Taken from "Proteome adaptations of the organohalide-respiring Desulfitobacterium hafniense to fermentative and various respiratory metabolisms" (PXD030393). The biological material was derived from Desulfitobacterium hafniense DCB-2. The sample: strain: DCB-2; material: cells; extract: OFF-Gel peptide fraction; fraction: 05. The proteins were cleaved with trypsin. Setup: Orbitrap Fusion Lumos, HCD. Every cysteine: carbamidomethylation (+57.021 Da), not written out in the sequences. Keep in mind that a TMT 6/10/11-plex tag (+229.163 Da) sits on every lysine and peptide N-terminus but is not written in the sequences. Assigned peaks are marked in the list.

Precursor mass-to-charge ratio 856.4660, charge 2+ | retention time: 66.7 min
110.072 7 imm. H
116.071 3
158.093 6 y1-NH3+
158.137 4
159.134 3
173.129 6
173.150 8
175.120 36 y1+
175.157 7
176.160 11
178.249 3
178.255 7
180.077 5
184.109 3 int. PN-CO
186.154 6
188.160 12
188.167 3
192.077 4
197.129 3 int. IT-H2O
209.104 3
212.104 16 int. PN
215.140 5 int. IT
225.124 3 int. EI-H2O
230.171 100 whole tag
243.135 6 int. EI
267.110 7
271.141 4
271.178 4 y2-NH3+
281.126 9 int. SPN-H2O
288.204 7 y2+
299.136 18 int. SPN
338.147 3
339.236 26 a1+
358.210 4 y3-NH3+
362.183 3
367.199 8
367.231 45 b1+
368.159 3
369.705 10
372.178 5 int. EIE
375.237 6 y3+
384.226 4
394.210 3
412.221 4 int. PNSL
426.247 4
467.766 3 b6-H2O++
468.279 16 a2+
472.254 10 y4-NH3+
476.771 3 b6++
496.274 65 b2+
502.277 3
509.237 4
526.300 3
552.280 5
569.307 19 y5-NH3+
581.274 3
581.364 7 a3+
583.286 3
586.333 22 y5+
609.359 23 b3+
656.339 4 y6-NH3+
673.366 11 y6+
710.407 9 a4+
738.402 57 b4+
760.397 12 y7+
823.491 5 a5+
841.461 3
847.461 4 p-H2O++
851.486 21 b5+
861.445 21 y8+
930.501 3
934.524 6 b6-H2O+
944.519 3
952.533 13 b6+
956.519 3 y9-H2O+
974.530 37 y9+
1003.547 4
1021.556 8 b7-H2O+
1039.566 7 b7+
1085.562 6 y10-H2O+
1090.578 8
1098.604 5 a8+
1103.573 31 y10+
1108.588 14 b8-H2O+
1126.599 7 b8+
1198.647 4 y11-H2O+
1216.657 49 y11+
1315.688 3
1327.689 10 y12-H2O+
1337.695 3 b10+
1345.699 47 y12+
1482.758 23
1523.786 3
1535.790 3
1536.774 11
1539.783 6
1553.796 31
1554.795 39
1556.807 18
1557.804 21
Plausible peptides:
  HEIEITSSPNSLR (99%)
Chemical formula: C70[13C]4H123N20[15N]O25; Explained intensity: 73%; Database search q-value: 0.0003; Source protein: Uncharacterized protein (Dhaf_4042, B8FT36); Measured neutral mass: 1710.917 Da; Order not fixed by the main ion series: P9-N10